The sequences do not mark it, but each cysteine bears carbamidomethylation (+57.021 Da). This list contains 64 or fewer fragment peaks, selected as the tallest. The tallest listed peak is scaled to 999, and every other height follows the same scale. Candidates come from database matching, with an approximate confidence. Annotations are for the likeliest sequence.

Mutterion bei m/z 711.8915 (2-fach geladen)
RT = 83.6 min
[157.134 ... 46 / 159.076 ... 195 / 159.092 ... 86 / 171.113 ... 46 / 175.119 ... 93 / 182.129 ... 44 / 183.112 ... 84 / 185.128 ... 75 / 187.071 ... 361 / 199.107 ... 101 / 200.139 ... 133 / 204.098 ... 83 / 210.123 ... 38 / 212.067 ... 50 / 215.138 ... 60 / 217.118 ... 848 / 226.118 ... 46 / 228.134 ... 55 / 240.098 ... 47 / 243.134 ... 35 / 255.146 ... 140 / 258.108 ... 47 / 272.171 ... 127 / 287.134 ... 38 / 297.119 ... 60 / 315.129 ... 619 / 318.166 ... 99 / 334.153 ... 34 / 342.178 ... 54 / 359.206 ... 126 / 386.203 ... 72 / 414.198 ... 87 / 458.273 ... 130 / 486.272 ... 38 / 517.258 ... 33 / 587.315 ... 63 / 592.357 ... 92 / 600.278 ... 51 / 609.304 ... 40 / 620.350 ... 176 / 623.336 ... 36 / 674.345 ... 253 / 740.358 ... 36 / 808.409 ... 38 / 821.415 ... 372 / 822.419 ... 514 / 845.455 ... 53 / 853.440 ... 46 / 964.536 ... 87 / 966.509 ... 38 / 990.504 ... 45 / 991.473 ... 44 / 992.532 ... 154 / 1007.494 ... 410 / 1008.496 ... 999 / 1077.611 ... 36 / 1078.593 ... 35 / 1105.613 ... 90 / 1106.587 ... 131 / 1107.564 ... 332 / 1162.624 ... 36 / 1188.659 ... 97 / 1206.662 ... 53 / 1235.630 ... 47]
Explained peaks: a2 (157.134), b2 (185.128), y2-18 (199.107), y2 (217.118), y3 (318.166), b7^2 (359.206), int. PQFI (486.272), int. PQFIT (587.315), a6 (592.357), b6 (620.350), b8 (845.455), a9 (964.536), b9 (992.532), b10 (1105.613), y10-18 (1107.564), b11-18 (1188.659), b11 (1206.662)
Proposed peptides:
1) LAIGQHPQFITPT (prob. 99%)
Mods: none | Chemical formula: C66H103N17O18 | Error: +1.2 ppm | Intensity explained: 29% | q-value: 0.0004 | Protein: Glutathione synthetase (gshB, Q1LRU7) | Taxon: Cupriavidus metallidurans | Precursor neutral mass: 1421.768 Da | Order taken from the database: L1-A2, I3-H6, P12-T13

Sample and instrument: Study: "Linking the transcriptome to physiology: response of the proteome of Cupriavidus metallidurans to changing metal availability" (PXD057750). The sample originates from Cupriavidus metallidurans CH34. Sample conditions: medium: Tris-buffered mineral salt medium with sodium gluconate. Protease for the digest: trypsin. MS/MS on Orbitrap Exploris 480, fragmentation by HCD.